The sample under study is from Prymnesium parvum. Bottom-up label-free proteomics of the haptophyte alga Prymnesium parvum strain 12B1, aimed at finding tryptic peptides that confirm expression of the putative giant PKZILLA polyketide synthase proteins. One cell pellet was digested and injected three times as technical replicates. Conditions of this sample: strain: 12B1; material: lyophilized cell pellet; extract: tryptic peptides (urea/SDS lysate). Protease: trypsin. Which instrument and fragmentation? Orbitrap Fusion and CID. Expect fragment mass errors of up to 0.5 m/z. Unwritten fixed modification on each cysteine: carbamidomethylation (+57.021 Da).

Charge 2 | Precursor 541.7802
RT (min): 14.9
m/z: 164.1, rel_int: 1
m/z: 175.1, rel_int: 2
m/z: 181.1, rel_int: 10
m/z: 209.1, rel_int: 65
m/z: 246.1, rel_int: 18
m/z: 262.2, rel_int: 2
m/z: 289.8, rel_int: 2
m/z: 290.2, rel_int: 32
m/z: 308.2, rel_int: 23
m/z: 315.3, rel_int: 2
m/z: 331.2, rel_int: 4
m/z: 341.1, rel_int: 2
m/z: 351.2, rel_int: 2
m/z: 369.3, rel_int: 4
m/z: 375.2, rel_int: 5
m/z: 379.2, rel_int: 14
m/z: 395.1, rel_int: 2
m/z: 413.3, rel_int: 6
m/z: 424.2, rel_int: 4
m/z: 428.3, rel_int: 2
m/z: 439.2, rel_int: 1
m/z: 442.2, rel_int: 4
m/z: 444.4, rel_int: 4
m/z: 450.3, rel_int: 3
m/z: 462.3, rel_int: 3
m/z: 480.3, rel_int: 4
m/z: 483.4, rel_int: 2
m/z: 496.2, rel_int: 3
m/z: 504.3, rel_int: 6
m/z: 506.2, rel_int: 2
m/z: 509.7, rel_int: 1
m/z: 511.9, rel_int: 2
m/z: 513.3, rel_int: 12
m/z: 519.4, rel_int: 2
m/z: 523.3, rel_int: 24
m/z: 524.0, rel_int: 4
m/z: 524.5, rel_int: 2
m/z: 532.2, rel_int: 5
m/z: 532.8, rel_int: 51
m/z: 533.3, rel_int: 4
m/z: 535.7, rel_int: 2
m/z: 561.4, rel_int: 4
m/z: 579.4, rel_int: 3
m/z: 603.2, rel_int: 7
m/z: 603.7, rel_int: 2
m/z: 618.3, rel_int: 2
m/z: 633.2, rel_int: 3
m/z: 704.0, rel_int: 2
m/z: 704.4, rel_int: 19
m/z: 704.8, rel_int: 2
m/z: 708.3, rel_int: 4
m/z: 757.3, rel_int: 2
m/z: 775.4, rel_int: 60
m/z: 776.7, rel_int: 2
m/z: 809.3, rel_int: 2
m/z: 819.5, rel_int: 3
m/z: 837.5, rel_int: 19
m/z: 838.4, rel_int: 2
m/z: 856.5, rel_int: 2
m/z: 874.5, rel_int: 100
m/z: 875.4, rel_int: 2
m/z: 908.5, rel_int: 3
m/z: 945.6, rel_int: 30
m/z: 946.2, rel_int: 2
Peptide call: HAVATVEEAR - 0.99
Modified residues: none; Elemental formula: C45H75N15O16; Precursor mass error: -5.3 ppm; Explained intensity: 78%; Bond coverage: 9 of 9; Protein: Pyruvate carboxylase (AB1Y20_000691, A0AB34K658); Position in protein: 181-190; Species: Prymnesium parvum; Precursor neutral mass: 1081.546 Da
Fragment annotation: y1 (175.1), a2 (181.1), b2 (209.1), y2 (246.1), b3-H2O or b6++ (290.2), b3 (308.2), y3 (375.2), b4 (379.2), b5-H2O (462.3), b5 (480.3), y4 (504.3), p-H2O++ (532.8), b6-H2O (561.4), b6 (579.4), y6 (704.4), b7 (708.3), y7 (775.4), b8-H2O (819.5), b8 (837.5), b8 M+1 (838.4), y8-H2O (856.5), y8 (874.5), y8 M+1 (875.4), b9 (908.5), y9 (945.6)